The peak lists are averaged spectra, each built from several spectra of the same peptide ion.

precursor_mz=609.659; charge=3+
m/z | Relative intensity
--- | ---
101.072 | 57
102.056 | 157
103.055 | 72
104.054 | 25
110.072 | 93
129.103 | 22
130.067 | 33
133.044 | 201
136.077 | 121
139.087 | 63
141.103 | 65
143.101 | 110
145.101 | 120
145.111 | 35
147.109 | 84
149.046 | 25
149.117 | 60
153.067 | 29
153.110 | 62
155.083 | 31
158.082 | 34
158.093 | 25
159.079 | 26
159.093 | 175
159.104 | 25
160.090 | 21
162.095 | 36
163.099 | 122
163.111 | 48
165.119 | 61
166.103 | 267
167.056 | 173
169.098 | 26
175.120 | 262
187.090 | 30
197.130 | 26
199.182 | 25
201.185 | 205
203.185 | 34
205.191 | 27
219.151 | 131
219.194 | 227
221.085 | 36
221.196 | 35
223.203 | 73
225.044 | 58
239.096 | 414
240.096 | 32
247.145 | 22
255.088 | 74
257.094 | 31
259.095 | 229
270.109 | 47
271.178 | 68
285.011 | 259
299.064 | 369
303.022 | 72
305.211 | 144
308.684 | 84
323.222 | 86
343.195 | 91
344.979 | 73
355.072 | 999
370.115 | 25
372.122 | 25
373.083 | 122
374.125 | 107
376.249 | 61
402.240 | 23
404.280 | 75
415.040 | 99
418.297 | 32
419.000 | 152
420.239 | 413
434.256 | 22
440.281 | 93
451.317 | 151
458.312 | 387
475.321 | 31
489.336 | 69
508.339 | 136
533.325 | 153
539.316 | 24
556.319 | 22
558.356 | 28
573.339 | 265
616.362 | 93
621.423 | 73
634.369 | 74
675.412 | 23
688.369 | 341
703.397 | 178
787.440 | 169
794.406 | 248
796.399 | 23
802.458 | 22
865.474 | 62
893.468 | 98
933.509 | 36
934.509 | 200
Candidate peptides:
* [iTRAQ8plex]-N[Deamidated]LTC[Carbamidomethyl]VFVDN[Deamidated]GLLR: 0.99
Modifications: an iTRAQ 8-plex tag on the N-terminus, deamidation on N1, carbamidomethylation on C4 and deamidation on N9
Elemental formula: C73[13C]7H131N20[15N]O25S
Monoisotopic mass: 1825.9551 Da
Intensity explained: 30%
Bonds covered: 10 of 12
Species: Escherichia coli
Residues whose order the peaks leave open: G10-L12
Matched peaks: 175.120 (y1); 458.312 (y4); 573.339 (y5); 688.369 (y6); 787.440 (y7); 934.509 (y8); 420.239 (b1); 533.325 (b2); 634.369 (b3); 794.406 (b4); 893.468 (b5); 158.093 (y1-NH3); 271.178 (y2-NH3); 556.319 (y5-NH3); 616.362 (b3-H2O); 865.474 (a5); 133.044 (Imm-C(cam)); 305.211 (intact tag)

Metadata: The sample was sourced from Escherichia coli. The method of fragmentation was HCD.